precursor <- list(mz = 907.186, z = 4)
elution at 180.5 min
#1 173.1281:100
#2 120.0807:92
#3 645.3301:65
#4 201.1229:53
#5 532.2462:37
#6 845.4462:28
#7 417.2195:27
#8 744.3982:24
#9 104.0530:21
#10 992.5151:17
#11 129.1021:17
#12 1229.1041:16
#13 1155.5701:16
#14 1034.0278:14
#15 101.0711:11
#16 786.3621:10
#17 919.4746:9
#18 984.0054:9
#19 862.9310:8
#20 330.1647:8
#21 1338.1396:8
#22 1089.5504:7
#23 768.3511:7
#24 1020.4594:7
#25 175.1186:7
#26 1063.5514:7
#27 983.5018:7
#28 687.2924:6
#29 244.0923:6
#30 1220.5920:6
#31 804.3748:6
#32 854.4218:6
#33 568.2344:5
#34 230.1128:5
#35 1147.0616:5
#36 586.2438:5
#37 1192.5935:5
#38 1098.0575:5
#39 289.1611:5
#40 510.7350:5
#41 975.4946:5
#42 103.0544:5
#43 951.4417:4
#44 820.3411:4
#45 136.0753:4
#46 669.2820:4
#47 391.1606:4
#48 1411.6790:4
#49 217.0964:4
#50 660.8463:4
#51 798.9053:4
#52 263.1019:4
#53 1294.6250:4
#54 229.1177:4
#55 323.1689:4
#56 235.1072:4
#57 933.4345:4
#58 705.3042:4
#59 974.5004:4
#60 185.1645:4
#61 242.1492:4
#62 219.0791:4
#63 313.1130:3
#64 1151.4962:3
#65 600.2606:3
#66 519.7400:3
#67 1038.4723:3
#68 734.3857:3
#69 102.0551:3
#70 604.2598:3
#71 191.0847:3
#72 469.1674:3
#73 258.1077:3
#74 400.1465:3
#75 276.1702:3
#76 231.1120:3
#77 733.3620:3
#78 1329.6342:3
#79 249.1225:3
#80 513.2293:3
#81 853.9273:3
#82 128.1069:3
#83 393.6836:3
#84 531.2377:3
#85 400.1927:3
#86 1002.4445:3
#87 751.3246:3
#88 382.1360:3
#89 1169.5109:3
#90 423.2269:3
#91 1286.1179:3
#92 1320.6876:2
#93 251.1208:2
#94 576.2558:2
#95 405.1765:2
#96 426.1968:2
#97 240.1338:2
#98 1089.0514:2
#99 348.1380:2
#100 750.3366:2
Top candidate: TVEGGSSSVFSMFDQTQIQEFKEAFTVIDQNR
Certainty: 0.99
Also possible: none
Modifications: none
Intensity explained: 88%
Source protein: Myosin regulatory light chain 11 (MYL11, Q96A32)
Residues: 10-41
Protein's organism: Homo sapiens
Measured neutral mass: 3624.715 Da
Residues the ladder does not order: T1-V2, G4-S6
Peak assignments:
Imm-Q 101.07
Imm-E 102.06
Imm-M 104.05
Imm-F 120.08
a2 173.13
y1 175.12
SM-CO internal 191.08
b2 201.12
FS-H2O internal 217.10
SM internal 219.08
VE internal 229.12
QT internal 230.11
FT-H2O internal 231.11
FS internal 235.11
QI internal 242.15
DQ internal 244.09
FT internal 249.12
QE internal 258.11
FD internal 263.10
FK internal 276.17
y2 289.16
y5++ 323.17
b3 330.16
FDQ internal 391.16
y3-NH3 400.19
QEF internal 405.18
y3 417.22
y7++ 423.23
b5-H2O 426.20
b6-H2O 513.23
b6 531.24
y4 532.25
b7-H2O 600.26
y5 645.33
y11++ 660.85
b8-H2O 687.29
b8 705.30
y12++ 734.39
y6 744.40
b9-H2O 786.36
y13++ 798.91
b9 804.37
y7 845.45
y14-H2O++ 853.93
y14-NH3++ 854.42
y14++ 862.93
y15++ 919.47
b10-H2O 933.43
b10 951.44
y8-H2O 974.50
y8-NH3 975.49
y16++ 983.50
y16++ M+1 984.01
y8 992.52
b11-H2O 1020.46
y17++ 1034.03
b11 1038.47
y9 1063.55
y18-H2O++ 1089.05
y18-NH3++ 1089.55
y18++ 1098.06
y19-NH3++ 1147.06
b12-H2O 1151.50
y19++ 1155.57
b12 1169.51
y10 1192.59
y20-NH3++ 1220.59
y20++ 1229.10
y21-NH3++ 1286.12
y21++ 1294.63
y11 1320.69
y22-NH3++ 1329.63
y22++ 1338.14
y23++ 1411.68

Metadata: The sample originates from Homo sapiens. Enzyme: trypsin. Fragmentation mode: HCD.